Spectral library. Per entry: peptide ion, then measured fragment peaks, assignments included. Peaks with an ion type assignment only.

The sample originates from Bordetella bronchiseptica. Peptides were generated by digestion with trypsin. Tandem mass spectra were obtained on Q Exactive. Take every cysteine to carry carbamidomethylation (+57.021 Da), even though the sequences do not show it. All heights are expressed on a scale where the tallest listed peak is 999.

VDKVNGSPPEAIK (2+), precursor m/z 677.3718
• 102.06[69] imm(E)
• 129.10[999] y1-18
• 130.09[200] y1-17
• 147.11[210] y1
• 324.16[57] internal-PPE
• 325.19[87] b3-18
• 331.24[64] y3
• 343.20[93] b3
• 395.19[76] internal-PPEA
• 424.26[97] b4-18
• 442.27[152] b4
• 503.25[87] b10-18^2
• 570.32[58] y11^2
• 654.38[290] y6
• 700.36[47] b7
• 798.43[158] y8
• 895.46[51] y9-17
• 912.48[250] y9
• 1011.54[123] y10
Confidence: 0.99

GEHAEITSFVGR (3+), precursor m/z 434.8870
• 102.06[93] imm(E)
• 110.07[454] imm(H)
• 112.09[89] imm(R-17)
• 120.08[999] imm(F)
• 158.09[139] y1-17
• 175.12[530] y1
• 207.11[142] internal-SF-28
• 209.11[88] internal-HA
• 215.11[81] y2-17
• 232.14[236] y2
• 235.11[90] internal-SF
• 306.12[103] b3-18
• 314.18[75] y3-17
• 324.13[166] b3
• 331.21[454] y3
• 395.17[192] b4
• 478.28[222] y4
• 496.22[67] a5
• 524.21[235] b5
• 565.31[318] y5
• 637.30[78] b6
Confidence: 0.99